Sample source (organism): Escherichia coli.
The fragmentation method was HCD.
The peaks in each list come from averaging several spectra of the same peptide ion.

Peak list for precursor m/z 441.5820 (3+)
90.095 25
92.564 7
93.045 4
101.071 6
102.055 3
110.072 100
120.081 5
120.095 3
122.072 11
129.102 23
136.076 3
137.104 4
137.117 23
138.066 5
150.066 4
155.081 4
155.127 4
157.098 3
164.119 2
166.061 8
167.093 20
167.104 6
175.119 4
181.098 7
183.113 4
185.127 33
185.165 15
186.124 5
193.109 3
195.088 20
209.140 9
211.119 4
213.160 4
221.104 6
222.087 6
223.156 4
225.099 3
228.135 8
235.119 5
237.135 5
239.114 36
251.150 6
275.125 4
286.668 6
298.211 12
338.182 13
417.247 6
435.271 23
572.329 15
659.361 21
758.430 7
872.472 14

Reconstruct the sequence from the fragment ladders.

Converting the precursor at m/z 441.5820 (3+) to neutral mass gives 1321.724 Da.

y series, read from the C-terminus, starting from water plus a proton (19.018):
y1 185.127: +166.109 = R(+10.01)
y2 298.211: +113.084 = L/I
y3 435.271: +137.060 = H
y4 572.329: +137.058 = H
y5 659.361: +87.032 = S
y6 758.430: +99.069 = V
y7 872.472: +114.042 = N
Going from the last y ion to the whole peptide (MH+): 450.26 = a gap that this step does not resolve

Take a proton (1.007) as the start and read the b series from the N-terminus:
b2 239.114: +238.107 = maybe H + T; order not shown
b3 338.182: +99.068 = V

Between the cleavages of b 338.182 and y 872.472, by the precursor mass: 113.08 = L/I

Putting the steps together: {238.107}VLNVSHHLR(+10). This is not a full sequence. Each L may be isoleucine.

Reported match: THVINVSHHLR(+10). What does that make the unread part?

The gap of 238.107 is TH, calculated 238.107.
Whole peptide: calculated 1321.724 Da, measured 1321.724.

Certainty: confident
Ion assignments:
* 185.127 = y1 +R(+10)
* 298.211 = y2 +L
* 435.271 = y3 +H
* 572.329 = y4 +H
* 286.668 = y4++
* 659.361 = y5 +S
* 758.430 = y6 +V
* 872.472 = y7 +N
* 239.114 = b2 +TH
* 338.182 = b3 +V
* 221.104 = b2-H2O
* 211.119 = a2
* 185.165 = internal-VI-CO
* 209.140 = internal-HV-CO
* 213.160 = internal-VI
* 223.156 = internal-HL-CO
* 225.099 = internal-SH
* 228.135 = internal-IN
* 237.135 = internal-HV
* 251.150 = internal-HL
* 275.125 = internal-HH
* 110.072 = Imm-H